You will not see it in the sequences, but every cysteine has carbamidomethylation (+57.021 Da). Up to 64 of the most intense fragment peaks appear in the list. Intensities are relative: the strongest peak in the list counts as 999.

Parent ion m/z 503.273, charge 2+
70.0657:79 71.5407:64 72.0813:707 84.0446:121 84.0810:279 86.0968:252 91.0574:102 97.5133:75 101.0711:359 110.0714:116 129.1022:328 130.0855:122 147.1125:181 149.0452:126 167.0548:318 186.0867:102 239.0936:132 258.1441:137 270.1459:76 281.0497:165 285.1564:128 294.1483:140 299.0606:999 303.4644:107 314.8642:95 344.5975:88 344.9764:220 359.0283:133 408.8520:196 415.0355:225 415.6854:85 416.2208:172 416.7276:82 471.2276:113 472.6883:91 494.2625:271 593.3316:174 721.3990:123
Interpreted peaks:
  72.0813 imm. V
  84.0446 imm. Q-NH3
  84.0810 imm. K-NH3
  86.0968 imm. L/I
  101.0711 imm. Q
  129.1022 a2
  130.0855 y1-NH3
  147.1125 y1
  285.1564 b3
  294.1483 y2
  416.2208 y7-H2O(2+)
  494.2625 y4
  593.3316 y5
  721.3990 y6
Match: VGQQVSLM[Oxidation]K, probability 99%
Modifications: oxidation on M8; Calculated monoisotopic mass: 1004.5325 Da; Intensity explained: 46%; Bonds covered: 5 of 8; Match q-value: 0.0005; Protein match: Large ribosomal subunit assembly factor BipA (bipA, A0ABM5LW21); Position in protein: 235-243; Protein's organism: Bacillus atrophaeus; Neutral mass: 1004.531 Da

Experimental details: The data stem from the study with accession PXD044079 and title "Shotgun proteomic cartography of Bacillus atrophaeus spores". Derived from Bacillus atrophaeus ATCC 9372. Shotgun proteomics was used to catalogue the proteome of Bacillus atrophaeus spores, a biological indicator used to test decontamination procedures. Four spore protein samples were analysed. The sample: strain: ATCC 9372; material: spores; extract: SDS-PAGE single band, trypsin digest. Cleavage enzyme: trypsin. Instrument = Q Exactive HF.